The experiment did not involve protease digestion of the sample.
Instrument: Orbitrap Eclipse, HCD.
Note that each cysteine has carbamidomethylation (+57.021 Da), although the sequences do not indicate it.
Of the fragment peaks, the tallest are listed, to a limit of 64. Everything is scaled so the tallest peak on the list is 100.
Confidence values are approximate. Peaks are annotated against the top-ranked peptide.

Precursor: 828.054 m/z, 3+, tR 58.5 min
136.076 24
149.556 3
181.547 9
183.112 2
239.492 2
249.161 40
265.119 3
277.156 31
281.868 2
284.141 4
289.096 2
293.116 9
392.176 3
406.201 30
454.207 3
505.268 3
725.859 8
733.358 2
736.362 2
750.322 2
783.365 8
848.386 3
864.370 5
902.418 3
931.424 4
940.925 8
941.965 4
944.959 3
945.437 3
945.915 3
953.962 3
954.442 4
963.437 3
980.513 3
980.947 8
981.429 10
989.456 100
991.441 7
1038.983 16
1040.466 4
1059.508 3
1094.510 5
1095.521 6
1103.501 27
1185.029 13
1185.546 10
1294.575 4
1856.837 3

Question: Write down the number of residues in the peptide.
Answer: 20 residues long.

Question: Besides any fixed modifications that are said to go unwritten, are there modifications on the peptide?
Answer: No, none.

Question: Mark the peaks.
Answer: y16++ = 989.456 | a2 = 249.161 | b2 = 277.156 | b3 = 406.201 | y18++ = 1103.501 | immonium Y = 136.076 | y17++ = 1038.983 | y19++ = 1185.029 | internal YE = 293.116 | y15++ = 940.925 | y16-NH3++ = 980.947 | y12++ = 725.859 | y13++ = 783.365 | y18-H2O++ = 1094.510 | y7 = 864.370 | y11 = 1294.575 | internal PW = 284.141 | internal YE-CO = 265.119 | y8-H2O = 945.437 | y8 = 963.437 | b4 = 505.268 | y9-NH3 = 1059.508 | y6 = 750.322 | internal CQ = 289.096

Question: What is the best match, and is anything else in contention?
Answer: IYEVPWEDRMSLVNSRCQEA - very strong

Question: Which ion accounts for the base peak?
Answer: At m/z 989.456 the ion is y16++, which denotes the last 16 residues (PWEDRMSLVNSRCQEA), charge 2+.

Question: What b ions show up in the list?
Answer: b2, b3 and b4.